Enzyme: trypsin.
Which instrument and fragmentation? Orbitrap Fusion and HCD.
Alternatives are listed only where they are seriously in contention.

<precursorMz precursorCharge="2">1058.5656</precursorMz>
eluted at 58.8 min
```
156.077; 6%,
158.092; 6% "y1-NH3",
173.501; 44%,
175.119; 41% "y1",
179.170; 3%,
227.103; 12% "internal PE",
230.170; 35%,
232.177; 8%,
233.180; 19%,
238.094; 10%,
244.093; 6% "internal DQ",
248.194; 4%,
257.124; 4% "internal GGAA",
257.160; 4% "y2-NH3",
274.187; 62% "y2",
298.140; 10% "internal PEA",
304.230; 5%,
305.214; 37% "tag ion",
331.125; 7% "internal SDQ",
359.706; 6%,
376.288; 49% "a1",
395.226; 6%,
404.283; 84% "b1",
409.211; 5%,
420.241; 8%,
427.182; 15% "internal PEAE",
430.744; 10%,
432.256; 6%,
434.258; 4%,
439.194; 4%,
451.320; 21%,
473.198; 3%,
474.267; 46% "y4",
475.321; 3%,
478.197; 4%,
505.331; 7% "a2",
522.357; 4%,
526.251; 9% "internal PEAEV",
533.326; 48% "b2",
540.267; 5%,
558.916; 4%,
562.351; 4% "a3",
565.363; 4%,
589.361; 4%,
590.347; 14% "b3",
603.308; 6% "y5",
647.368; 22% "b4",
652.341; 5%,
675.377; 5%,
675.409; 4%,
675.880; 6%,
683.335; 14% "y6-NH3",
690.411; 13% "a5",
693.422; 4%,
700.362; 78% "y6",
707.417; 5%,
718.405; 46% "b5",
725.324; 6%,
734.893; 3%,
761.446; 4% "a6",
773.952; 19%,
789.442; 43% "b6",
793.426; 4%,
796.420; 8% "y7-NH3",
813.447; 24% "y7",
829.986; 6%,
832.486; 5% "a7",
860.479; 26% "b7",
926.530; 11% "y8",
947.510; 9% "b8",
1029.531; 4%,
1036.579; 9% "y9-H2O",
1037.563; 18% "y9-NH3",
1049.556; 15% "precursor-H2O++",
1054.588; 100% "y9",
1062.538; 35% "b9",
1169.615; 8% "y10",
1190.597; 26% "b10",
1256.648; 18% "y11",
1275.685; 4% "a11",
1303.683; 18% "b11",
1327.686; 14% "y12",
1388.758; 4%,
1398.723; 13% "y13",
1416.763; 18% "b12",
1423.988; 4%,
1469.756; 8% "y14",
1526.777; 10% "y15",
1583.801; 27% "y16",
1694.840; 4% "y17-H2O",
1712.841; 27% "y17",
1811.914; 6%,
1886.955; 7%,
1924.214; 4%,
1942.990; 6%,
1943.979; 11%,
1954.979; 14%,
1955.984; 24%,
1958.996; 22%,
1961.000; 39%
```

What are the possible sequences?
(+304.21)-VEGGAAASDQILPEAEVR - 99%

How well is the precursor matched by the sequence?
The error is +1.6 ppm, given a calculated m/z of 1058.5639.

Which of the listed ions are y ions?
y1, y2, y4, y5, y6, y7, y8, y9, y10, y11, y12, y13, y14, y15, y16 and y17.

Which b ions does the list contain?
b1, b2, b3, b4, b5, b6, b7, b8, b9, b10, b11 and b12.

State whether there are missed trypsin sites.
Count: 0.